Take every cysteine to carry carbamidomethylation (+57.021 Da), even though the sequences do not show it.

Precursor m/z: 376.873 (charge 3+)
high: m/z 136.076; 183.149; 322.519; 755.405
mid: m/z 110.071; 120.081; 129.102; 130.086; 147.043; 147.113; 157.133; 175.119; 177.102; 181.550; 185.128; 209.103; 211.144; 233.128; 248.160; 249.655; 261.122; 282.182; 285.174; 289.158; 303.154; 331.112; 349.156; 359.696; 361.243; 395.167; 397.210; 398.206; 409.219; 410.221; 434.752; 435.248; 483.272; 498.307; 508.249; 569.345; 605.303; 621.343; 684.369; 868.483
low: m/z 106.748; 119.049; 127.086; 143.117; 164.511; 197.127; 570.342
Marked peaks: 110.071 (imm(H)), 129.102 (y1-H2O), 130.086 (y1-NH3), 136.076 (imm(Y)), 147.113 (y1), 157.133 (LA-CO internal), 183.149 (PL-CO internal), 185.128 (LA internal), 209.103 (AH internal), 211.144 (PL internal), 233.128 (a2), 248.160 (y2), 249.655 (y4^2), 261.122 (b2), 282.182 (PLA internal), 285.174 (y5^2), 322.519 (y9^3), 361.243 (y3), 395.167 (ADAH internal), 397.210 (PLAD internal), 434.752 (y8^2), 483.272 (y9^2), 498.307 (y4), 569.345 (y5), 605.303 (PLADAH internal), 684.369 (y6), 755.405 (y7), 868.483 (y8)
Proposed sequence: YPLADAHLTK
Match confidence: 99%
Modifications: none
Matched intensity: 74%
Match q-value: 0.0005
Protein: NHP2-like protein 1 (Snu13, Q9D0T1)
Order not shown by the fragments: none

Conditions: Species sampled: Mus musculus. Digestion protease: trypsin. The mass spectrometer used was LTQ Orbitrap Elite, with HCD as the fragmentation method.